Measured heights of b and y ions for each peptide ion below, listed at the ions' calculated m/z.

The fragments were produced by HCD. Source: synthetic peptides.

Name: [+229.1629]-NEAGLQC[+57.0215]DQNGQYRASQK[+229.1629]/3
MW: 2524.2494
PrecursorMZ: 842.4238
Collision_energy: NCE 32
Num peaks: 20
344.213 15 b1
376.276 9 y1
473.256 27 b2
491.288 4 y6²⁺
544.293 16 b3
555.317 3 y7²⁺
583.828 7 y8²⁺
591.366 10 y3
601.314 9 b4
662.403 12 y4
704.878 100 y10²⁺
714.398 14 b5
762.392 6 y11²⁺
906.436 16 y13²⁺
962.978 3 y14²⁺
991.489 15 y15²⁺
1027.008 17 y16²⁺
1075.498 5 b17²⁺
1091.529 10 y17²⁺
1117.515 26 b8

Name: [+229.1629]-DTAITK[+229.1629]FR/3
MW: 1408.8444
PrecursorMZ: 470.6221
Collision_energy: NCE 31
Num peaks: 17
175.119 73 y1
322.187 6 y2
340.226 2 y3²⁺
345.197 37 b1
390.750 7 y4²⁺
446.245 18 b2
447.292 6 y5²⁺
482.811 11 y6²⁺
517.282 84 b3
533.335 93 y7²⁺
544.839 100 b6²⁺
618.374 81 b7²⁺
630.366 30 b4
731.414 5 b5
780.493 7 y4
893.577 4 y5
964.614 2 y6

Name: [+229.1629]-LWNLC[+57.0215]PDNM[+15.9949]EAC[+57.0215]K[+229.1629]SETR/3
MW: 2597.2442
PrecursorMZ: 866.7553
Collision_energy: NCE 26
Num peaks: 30
175.119 35 y1
276.167 89 y2
343.254 100 b1
405.209 6 y3
425.253 6 y5²⁺
492.241 14 y4
505.269 7 y6²⁺
529.334 41 b2
540.787 34 y7²⁺
605.308 12 y8²⁺
643.377 80 b3
678.826 2 y9²⁺
735.848 39 y10²⁺
756.461 68 b4
841.887 11 y12²⁺
849.499 6 y5
916.491 80 b5
921.903 6 y13²⁺
978.445 5 y14²⁺
1009.530 11 y6
1035.466 7 y15²⁺
1054.012 3 b13²⁺
1080.567 14 y7
1097.528 37 b14²⁺
1128.571 62 b7
1162.050 7 b15²⁺
1209.609 7 y8
1212.573 9 b16²⁺
1242.614 9 b8
1389.649 5 b9

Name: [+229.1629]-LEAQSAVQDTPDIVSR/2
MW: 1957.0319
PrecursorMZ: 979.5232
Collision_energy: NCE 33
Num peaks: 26
175.119 13 y1
262.151 9 y2
343.254 29 b1
361.219 8 y3
472.297 46 b2
474.303 72 y4
543.334 25 b3
589.330 3 y5
671.393 29 b4
686.383 20 y6
758.425 20 b5
787.431 100 y7
829.462 31 b6
902.458 11 y8
928.530 33 b7
1030.516 16 y9
1056.589 13 b8
1129.585 12 y10
1171.616 64 b9
1200.622 10 y11
1272.663 13 b10
1287.654 17 y12
1415.713 9 y13
1484.743 14 b12
1486.750 14 y14
1615.792 10 y15

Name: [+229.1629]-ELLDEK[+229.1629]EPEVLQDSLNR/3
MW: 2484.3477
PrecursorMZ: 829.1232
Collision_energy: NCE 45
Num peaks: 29
175.119 49 y1
289.162 8 y2
359.213 91 b1
402.246 7 y3
472.297 43 b2
489.278 100 y4
585.381 20 b3
593.858 11 b6²⁺
604.305 9 y5
658.379 21 b7²⁺
700.408 61 b4
706.906 3 b8²⁺
732.363 7 y6
771.427 30 b9²⁺
820.961 6 b10²⁺
828.960 1 y12²⁺
829.450 20 b5
845.448 12 y7
877.503 2 b11²⁺
893.481 2 y13²⁺
941.532 3 b12²⁺
944.516 12 y8
999.046 1 b13²⁺
1042.562 1 b14²⁺
1073.559 3 y9
1170.611 31 y10
1186.708 2 b6
1299.654 4 y11
1315.751 1 b7

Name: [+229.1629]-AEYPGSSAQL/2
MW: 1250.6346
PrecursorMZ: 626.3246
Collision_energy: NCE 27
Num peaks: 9
132.102 11 y1
260.160 33 y2
430.250 12 b2
593.313 99 b3
659.336 13 y7
747.387 38 b5
834.419 41 b6
921.452 57 b7
992.489 100 b8